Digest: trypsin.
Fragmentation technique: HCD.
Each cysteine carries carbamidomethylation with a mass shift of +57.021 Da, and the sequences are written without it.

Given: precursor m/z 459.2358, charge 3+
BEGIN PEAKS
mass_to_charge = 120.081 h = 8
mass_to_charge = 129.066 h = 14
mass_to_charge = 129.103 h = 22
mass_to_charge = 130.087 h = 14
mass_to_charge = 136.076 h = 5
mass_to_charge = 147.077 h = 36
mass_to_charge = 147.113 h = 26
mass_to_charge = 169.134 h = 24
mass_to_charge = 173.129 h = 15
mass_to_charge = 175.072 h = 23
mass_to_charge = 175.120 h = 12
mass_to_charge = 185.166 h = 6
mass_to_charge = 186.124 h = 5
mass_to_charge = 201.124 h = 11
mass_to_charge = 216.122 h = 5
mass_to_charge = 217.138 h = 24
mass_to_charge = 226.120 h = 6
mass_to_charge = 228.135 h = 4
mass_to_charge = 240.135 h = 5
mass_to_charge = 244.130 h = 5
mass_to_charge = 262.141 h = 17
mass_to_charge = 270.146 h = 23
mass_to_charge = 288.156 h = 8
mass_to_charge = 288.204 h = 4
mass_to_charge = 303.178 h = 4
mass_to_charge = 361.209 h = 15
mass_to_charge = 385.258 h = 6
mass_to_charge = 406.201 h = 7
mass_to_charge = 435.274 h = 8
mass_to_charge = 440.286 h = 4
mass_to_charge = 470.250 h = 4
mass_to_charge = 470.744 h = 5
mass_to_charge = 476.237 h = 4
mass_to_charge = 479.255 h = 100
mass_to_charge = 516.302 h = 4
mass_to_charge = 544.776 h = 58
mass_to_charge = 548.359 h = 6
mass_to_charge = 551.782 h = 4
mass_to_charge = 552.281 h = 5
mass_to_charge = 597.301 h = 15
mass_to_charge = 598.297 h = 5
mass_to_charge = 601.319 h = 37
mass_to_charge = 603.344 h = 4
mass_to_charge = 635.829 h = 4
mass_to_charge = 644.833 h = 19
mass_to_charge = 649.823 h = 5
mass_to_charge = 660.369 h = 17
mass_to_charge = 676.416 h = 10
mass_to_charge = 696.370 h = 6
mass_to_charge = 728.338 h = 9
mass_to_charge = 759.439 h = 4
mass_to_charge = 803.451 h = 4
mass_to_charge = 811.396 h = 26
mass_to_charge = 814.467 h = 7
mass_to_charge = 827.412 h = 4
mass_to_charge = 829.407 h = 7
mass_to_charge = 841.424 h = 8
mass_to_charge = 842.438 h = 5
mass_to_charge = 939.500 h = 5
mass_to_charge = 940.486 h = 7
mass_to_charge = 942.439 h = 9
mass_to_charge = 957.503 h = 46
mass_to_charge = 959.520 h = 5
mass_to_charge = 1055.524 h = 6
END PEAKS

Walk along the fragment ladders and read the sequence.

The precursor is at m/z 459.2358, its charge is 3+, and its neutral mass is 1374.686 Da.

The y ladder begins at 19.018 (water plus a proton) and is read from the C-terminus:
y1 147.113: +128.095 = K
y2 262.141: +115.028 = D
y3 361.209: +99.068 = V
y4 476.237: +115.028 = D
y 957.503: +481.266 = a stretch of undetermined residues
Final y -> MH+: 418.19 = a stretch of undetermined residues

b ions read from the N-terminal end; the starting point is a proton (1.007):
b2 175.072: +174.065 = a gap consistent with S + S
b3 288.156: +113.084 = L/I

Between the cleavages of b 288.156 and y 957.503, by the precursor mass: 131.04 = M

Reading, N- to C-terminus: [174.065 Da]LM[481.266 Da]DVDK (unresolved stretches are given as masses). Mass does not tell L from I, so L stands for either.

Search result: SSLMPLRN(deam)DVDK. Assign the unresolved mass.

SS accounts for the 174.065 gap (calc. 174.064).
PLRN(deam) accounts for the 481.266 gap (calc. 481.265).
Total: 1374.681 Da calculated, 1374.686 Da from the precursor.

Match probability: 0.99
Annotation: 129.103 [y1-H2O+] | 130.087 [y1-NH3+] | 147.077 [a2+] | 147.113 [y1+] | 173.129 [SL-CO internal] | 175.072 [b2+] | 201.124 [SL internal] | 244.130 [y2-H2O+] | 262.141 [y2+] | 270.146 [b3-H2O+] | 288.156 [b3+] | 361.209 [y3+] | 470.250 [y8-H2O++] | 470.744 [y8-NH3++] | 476.237 [y4+] | 479.255 [y8++] | 544.776 [y9++] | 597.301 [PLRN(deam)D internal] | 601.319 [y10++] | 635.829 [y11-H2O++] | 644.833 [y11++] | 696.370 [PLRN(deam)DV internal] | 842.438 [y7-H2O+] | 939.500 [y8-H2O+] | 957.503 [y8+]